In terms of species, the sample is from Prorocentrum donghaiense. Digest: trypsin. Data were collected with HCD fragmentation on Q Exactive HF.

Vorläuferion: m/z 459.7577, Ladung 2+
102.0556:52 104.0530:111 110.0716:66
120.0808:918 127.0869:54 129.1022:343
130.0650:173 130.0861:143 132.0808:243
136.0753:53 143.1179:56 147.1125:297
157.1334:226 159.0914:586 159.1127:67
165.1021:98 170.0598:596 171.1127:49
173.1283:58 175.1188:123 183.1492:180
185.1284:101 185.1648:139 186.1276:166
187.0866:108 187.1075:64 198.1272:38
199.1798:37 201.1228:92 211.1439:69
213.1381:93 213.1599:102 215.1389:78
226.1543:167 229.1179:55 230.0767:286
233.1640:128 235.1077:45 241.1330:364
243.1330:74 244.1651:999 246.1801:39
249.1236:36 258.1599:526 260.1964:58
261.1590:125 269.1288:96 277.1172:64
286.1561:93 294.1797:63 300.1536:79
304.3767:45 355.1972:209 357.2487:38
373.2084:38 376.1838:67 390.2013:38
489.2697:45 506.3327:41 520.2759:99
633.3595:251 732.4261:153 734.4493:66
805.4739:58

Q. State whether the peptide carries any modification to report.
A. No, none to report.

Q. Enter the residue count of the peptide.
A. Residue count: 7.

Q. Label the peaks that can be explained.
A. 244.1651 (y2) | 120.0808 (imm. F) | 159.0914 (imm. W) | 258.1599 (a2) | 129.1022 (y1-H2O) | 147.1125 (y1) | 633.3595 (y5) | 355.1972 (y3-H2O) | 226.1543 (y2-H2O) | 732.4261 (y6) | 130.0861 (y1-NH3) | 185.1648 (internal VL-CO) | 233.1640 (internal LF-CO) | 261.1590 (internal LF) | 213.1599 (internal VL) | 520.2759 (y4) | 286.1561 (b2) | 277.1172 (internal FE) | 102.0556 (imm. E) | 489.2697 (internal VLFE) | 373.2084 (y3) | 390.2013 (internal LFE) | 249.1236 (internal FE-CO)

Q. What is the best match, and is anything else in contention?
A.
1) WVLFEPK (confident)

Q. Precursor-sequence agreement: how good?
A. The m/z should be 459.7578 in theory, so the error is -0.3 ppm.